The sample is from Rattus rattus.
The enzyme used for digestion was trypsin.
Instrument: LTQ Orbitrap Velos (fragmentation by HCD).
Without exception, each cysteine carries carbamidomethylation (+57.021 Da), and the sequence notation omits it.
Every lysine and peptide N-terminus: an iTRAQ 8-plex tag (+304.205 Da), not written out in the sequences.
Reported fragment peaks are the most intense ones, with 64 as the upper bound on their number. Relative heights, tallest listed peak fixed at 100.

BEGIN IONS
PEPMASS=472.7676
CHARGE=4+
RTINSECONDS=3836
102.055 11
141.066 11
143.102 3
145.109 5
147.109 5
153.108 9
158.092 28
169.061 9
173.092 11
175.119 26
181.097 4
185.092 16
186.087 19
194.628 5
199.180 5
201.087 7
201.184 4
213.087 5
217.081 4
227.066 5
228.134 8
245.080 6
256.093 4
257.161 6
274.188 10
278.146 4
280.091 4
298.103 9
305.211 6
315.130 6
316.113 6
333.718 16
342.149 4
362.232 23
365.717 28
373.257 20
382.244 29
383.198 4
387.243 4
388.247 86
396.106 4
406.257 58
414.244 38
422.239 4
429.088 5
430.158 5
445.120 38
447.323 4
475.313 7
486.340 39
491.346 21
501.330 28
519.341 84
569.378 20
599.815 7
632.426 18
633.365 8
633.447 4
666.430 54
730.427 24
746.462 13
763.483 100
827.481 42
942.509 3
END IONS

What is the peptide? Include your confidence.
TLINAEDPPM[Oxidation]IVVR
Reliability: 0.99

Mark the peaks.
ion	m/z
y7-64	763.483
b2	519.341
b1	406.257
y6-64	666.430
y7	827.481
y4	486.340
y7^2	414.244
y7-64^2	382.244
b2-18	501.330
y6^2	365.717
y1-17	158.092
y1	175.119
y6	730.427
a2	491.346
y5-64	569.378
y3	373.257
int. NA	186.087
b3	632.426
int. DP-28	185.092
y6-64^2	333.718
int. AE-28	173.092
immonium E	102.055
y2	274.188
int. AED-18	298.103
int. IN	228.134
int. AE	201.087
y2-17	257.161
tag ion	305.211
int. AED	316.113
int. NAE	315.130
int. ED	245.080
int. NAED	430.158
int. DP	213.087
int. ED-18	227.066
int. PPM[Oxidation]	342.149
int. ED-28	217.081
y8	942.509

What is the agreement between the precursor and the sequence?
Calc. m/z 472.7683, error -1.6 ppm.

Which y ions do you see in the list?
y1, y2, y3, y4, y6, y7 and y8.